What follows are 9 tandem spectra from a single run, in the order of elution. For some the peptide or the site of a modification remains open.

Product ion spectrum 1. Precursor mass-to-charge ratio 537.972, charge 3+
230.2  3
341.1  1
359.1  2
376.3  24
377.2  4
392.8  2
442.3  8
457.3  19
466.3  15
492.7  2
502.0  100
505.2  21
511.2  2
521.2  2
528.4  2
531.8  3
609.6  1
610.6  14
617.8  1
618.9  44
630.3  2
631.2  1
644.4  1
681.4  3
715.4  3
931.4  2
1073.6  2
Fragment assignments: 376.3 (y1 +K[TMT6plex]), 681.4 (y4 +AAY), 644.4 (b4), 715.4 (b5 +A), 931.4 (b7 +SE), 466.3 (b7(2+)), 502.0 (b8(2+) +A), 1073.6 (b9 +A), 618.9 (b10(2+) +Y), 521.2 (y2-H2O), 457.3 (b7-H2O(2+)), 528.4 (b9-H2O(2+)), 377.2 (y1+i)
First choice: [TMT6plex]-SVVEASEAAYK[TMT6plex]
Certainty: probable, 90%

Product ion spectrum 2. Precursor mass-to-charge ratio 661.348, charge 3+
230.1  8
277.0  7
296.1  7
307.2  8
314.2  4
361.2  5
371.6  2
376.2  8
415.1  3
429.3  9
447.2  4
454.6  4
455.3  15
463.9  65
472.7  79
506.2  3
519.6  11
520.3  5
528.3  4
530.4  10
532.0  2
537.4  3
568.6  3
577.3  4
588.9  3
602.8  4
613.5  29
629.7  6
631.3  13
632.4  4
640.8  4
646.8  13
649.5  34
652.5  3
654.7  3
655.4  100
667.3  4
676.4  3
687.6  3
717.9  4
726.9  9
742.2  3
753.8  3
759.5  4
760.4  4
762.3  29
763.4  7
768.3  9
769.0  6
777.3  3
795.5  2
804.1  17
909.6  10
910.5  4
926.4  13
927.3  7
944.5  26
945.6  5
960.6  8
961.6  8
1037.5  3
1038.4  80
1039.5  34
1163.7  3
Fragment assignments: 376.2 (y1 +K[TMT6plex]), 447.2 (y2 +A), 530.4 (y3 +T[Dehydrated]), 631.3 (y4 +T), 760.4 (y5 +E), 944.5 (y7 +PS), 472.7 (y7(2+)), 537.4 (y8(2+) +E), 506.2 (b2 +[TMT6plex]-FE), 577.3 (b3 +A), 762.3 (b5 +GQ), 909.6 (b6 +F), 455.3 (b6(2+)), 1038.4 (b7 +E), 519.6 (b7(2+)), 676.4 (b10(2+) +PSE), 726.9 (b11(2+) +T), 768.3 (b12(2+) +T[Dehydrated]), 804.1 (b13(2+) +A), 429.3 (y2-H2O), 463.9 (y7-H2O(2+)), 667.3 (b10-H2O(2+)), 655.4 (parent-H2O(3+)), 632.4 (y4+i), 763.4 (b5+i), 910.5 (b6+i), 945.6 (y7+i), 1039.5 (b7+i)
First choice: [TMT6plex]-FEAGQFEPSETT[Dehydrated]AK[TMT6plex]
Certainty: possible, 45%
Next best: [TMT6plex]-FEAGQFEPS[Dehydrated]ETTAK[TMT6plex] (unlikely, 20%); [TMT6plex]-FEAGQFEPSE[Dehydrated]TTAK[TMT6plex] (unlikely, 10%); [TMT6plex]-FEAGQFEPSET[Dehydrated]TAK[TMT6plex] (unlikely, 10%)
The site of the modification is ambiguous.

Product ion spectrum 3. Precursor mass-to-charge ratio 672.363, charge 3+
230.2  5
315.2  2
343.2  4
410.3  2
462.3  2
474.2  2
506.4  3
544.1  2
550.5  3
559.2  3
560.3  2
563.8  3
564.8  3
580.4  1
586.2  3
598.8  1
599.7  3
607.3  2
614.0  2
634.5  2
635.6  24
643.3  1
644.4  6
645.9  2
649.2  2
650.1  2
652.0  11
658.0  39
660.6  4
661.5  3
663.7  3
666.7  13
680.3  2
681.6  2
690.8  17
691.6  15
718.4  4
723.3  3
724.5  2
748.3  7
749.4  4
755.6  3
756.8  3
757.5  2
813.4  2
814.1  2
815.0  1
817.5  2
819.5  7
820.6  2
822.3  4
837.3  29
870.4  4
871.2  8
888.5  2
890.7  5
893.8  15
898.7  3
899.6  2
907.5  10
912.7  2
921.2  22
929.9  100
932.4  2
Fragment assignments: none made
First choice: no confident match

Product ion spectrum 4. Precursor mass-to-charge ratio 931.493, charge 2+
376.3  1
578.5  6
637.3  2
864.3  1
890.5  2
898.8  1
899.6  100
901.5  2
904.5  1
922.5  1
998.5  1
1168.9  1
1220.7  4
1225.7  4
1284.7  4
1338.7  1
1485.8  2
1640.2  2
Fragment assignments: 376.3 (y1 +K[TMT6plex]), 578.5 (y3 +TT), 1225.7 (y9), 1284.7 (b9)
First choice: [TMT6plex]-M[Oxidation]FIGGLSW[Dioxidation]DTTK[TMT6plex]
Certainty: possible, 40%
Next best: something unlisted (possible, 60%)

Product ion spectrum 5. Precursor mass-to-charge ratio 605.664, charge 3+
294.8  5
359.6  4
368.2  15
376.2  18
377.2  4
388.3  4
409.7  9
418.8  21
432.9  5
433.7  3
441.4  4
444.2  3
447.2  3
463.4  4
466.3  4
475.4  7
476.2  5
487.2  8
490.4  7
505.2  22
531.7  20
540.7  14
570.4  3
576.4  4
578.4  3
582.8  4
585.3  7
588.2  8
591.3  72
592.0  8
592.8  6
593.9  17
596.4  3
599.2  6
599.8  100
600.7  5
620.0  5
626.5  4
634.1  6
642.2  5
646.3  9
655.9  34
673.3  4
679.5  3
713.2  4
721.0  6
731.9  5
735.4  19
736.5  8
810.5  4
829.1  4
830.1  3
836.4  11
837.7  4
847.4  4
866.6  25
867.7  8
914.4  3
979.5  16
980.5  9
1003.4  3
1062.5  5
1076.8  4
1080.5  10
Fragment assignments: 376.2 (y1 +K[TMT6plex]), 505.2 (y2 +E), 588.2 (y3 +T[Dehydrated]), 735.4 (y4 +F), 368.2 (y4(2+)), 836.4 (y5 +T), 418.8 (y5(2+)), 475.4 (y6(2+) +L), 585.3 (y8(2+) +YG), 646.3 (b3 +[TMT6plex]-WTE), 979.5 (b6 +YGL), 1080.5 (b7 +T), 540.7 (b7(2+)), 655.9 (b9(2+) +FT[Dehydrated]), 487.2 (y2-H2O), 570.4 (y3-H2O), 409.7 (y5-H2O(2+)), 1062.5 (b7-H2O), 531.7 (b7-H2O(2+)), 599.8 (parent-H2O(3+)), 377.2 (y1+i), 736.5 (y4+i), 980.5 (b6+i)
First choice: [TMT6plex]-WTEYGLTFT[Dehydrated]EK[TMT6plex]
Certainty: probable, 90%

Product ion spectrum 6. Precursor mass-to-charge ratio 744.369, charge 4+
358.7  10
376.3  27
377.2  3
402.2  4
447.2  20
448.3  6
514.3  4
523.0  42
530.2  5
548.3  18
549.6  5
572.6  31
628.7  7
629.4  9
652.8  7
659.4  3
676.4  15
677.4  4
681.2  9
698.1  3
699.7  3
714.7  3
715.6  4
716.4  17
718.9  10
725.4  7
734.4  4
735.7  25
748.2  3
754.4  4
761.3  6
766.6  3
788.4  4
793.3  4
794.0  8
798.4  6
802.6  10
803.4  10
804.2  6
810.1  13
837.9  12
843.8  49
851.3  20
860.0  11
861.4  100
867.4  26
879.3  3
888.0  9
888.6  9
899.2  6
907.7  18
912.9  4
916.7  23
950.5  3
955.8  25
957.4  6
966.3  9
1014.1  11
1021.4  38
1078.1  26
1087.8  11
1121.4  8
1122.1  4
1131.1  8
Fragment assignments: 376.3 (y1 +K[TMT6plex]), 447.2 (y2 +A), 548.3 (y3 +T), 1087.8 (y8), 802.6 (y13(2+)), 860.0 (y14(2+) +D), 916.7 (y15(2+) +L), 966.3 (y16(2+) +V), 788.4 (b6), 523.0 (b9(2+) +ANA), 572.6 (b10(2+) +V), 888.0 (b16(2+)), 402.2 (a2), 377.2 (y1+i), 448.3 (y2+i)
First choice: [TMT6plex]-AEGSDVANAVLDGADC[Carbamidomethyl]IMLSGETAK[TMT6plex] and a sodium ion in place of a proton (+21.982 Da), position not fixed by the fragments
Certainty: probable, 90%

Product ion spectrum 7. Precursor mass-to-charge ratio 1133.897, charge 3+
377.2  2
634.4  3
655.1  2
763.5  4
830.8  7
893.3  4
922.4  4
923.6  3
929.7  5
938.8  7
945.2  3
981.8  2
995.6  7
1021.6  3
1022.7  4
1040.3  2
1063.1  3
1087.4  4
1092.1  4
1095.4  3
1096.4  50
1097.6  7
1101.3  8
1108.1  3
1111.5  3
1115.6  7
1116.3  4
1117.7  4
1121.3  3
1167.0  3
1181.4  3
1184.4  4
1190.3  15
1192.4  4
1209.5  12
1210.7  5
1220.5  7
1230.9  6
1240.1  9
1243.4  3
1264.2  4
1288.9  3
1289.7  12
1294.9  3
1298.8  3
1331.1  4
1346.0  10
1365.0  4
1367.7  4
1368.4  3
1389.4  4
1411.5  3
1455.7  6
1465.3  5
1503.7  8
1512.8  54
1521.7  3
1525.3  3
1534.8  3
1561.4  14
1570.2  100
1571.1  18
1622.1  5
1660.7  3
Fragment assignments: 377.2 (y3 +N[Deamidated]SR), 922.4 (y8), 1209.5 (y11 +TSV), 1411.5 (y13 +SD), 1465.3 (y25(2+)), 1521.7 (y26(2+) +L), 634.4 (b3 +[TMT6plex]-QLY), 763.5 (b4 +E), 938.8 (b13(2+)), 1096.4 (b16(2+) +ISD), 1346.0 (b21(2+)), 1389.4 (b22(2+) +S), 1512.8 (b24(2+) +MD), 1570.2 (b25(2+) +N[Deamidated]), 1190.3 (y21(2+) or b18(2+)), 1210.7 (y11+i)
First choice: [TMT6plex]-QLYEEEIRELQSQISDTSVVLSMDN[Deamidated]SR
Certainty: probable, 90%

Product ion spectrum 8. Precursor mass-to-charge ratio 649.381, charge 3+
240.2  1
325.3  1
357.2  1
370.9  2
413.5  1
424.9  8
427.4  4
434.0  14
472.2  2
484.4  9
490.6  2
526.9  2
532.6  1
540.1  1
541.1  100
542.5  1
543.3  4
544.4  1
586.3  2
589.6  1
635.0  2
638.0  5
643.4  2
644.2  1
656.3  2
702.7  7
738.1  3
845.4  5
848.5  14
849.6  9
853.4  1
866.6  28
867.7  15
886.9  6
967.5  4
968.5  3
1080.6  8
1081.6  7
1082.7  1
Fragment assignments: 357.2 (y3 +VT[Dehydrated]R), 472.2 (y4 +D), 543.3 (y5 +A), 866.6 (y8 +PLL), 434.0 (y8(2+)), 643.4 (b5), 370.9 (b6(2+) +P), 853.4 (b7 +L), 427.4 (b7(2+)), 967.5 (b8 +N), 484.4 (b8(2+)), 1080.6 (b9 +I), 541.1 (b9(2+)), 702.7 (b12(2+) +PLL), 738.1 (b13(2+) +A), 848.5 (y8-H2O), 424.9 (y8-H2O(2+)), 544.4 (y5+i), 849.6 (y8-H2O+i), 867.7 (y8+i), 968.5 (b8+i), 1081.6 (b9+i)
First choice: [TMT6plex]-EGGLGPLNIPLLADVT[Dehydrated]R
Certainty: likely, 80%
Next best: [TMT6plex]-EGGLGPLNIPLLAD[Dehydrated]VTR (unlikely, 10%)
The site of the modification is ambiguous.

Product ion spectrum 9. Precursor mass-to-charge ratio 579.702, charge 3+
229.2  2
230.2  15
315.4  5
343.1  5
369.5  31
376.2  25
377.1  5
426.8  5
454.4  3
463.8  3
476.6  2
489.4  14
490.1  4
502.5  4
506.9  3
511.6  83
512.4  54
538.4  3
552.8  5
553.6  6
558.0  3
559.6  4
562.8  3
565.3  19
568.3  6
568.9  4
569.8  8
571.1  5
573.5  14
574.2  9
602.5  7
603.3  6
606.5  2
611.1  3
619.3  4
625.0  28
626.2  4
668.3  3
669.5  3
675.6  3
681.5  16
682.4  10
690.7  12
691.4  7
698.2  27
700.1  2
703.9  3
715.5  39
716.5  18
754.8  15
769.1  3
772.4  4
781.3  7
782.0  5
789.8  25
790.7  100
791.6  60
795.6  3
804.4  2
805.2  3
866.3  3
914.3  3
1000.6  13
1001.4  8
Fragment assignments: 376.2 (y1 +K[TMT6plex]), 489.4 (y2 +I), 602.5 (y3 +L), 715.5 (y4 +I), 669.5 (y10(2+)), 698.2 (y11(2+) +G), 772.4 (b6), 511.6 (b8(2+) +LD[Cation:Na]), 625.0 (b10(2+) +IL), 681.5 (b11(2+) +I), 377.1 (y1+i), 716.5 (y4+i)
First choice: [TMT6plex]-LGTLSALDILIK[TMT6plex], carrying a sodium ion in place of a proton (+21.982 Da) at an undetermined site
Certainty: probable, 90%

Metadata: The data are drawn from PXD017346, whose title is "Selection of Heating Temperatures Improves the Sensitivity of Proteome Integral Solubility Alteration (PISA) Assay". Organism: Homo sapiens. Lysates reduced (TCEP), alkylated (iodoacetamide), SP3 on-bead Lys-C/trypsin digestion, TMT labelling, pooling, high-pH reversed-phase fractionation into 24 fractions; LC-MS/MS with FAIMS on Orbitrap Fusion. Sample conditions: material: cell line lysate. Enzyme used for proteolysis: trypsin. Recorded with CID fragmentation (instrument: Orbitrap Fusion). Fragment masses are of low resolution, good to about 0.5 m/z.